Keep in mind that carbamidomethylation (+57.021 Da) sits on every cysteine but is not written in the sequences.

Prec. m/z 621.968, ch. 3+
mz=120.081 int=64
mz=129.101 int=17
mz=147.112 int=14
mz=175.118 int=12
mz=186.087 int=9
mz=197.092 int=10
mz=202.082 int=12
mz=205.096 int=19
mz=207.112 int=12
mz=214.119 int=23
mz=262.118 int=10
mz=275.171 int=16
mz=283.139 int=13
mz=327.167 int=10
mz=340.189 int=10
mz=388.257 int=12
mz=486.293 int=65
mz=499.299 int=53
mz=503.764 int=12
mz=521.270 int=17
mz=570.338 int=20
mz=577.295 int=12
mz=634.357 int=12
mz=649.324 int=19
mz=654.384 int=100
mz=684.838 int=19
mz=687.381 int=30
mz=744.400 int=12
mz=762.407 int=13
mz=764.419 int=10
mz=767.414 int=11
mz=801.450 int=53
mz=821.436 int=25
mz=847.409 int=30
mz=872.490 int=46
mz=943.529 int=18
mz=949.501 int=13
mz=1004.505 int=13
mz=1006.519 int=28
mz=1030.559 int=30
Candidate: FGGSFAGSFGGAGGHAPGVAR - 0.99
Chemical formula: C83H118N26O24; Share of listed intensity explained: 36%; Observed mass: 1862.882 Da
Annotation: immonium F = 120.081, y1 = 175.118, internal GGA = 186.087, internal GGS = 202.082, b2 = 205.096, b3 = 262.118, y5 = 499.299, y12^2+ = 503.764, y6 = 570.338, y13^2+ = 577.295, y15^2+ = 649.324, y16^2+ = 684.838, y8 = 764.419, y9 = 821.436, y11 = 949.501, y12 = 1006.519

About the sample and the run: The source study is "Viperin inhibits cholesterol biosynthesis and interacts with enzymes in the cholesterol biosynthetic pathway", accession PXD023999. organism=Homo sapiens. The study asks how the antiviral protein viperin affects cholesterol biosynthesis and which proteins it binds. FLAG-tagged viperin or empty vector was expressed in HEK293T cells, and anti-FLAG immunoprecipitates were analysed by label-free proteomics in triplicate to define the viperin interactome. Sample conditions: strain: HEK293T; material: cells; genotype: 3x-FLAG empty vector; treatment: anti-FLAG pull-down; extract: anti-FLAG immunoprecipitation. Protein cleavage by trypsin. Fragment spectra were generated by HCD and measured on Orbitrap Fusion.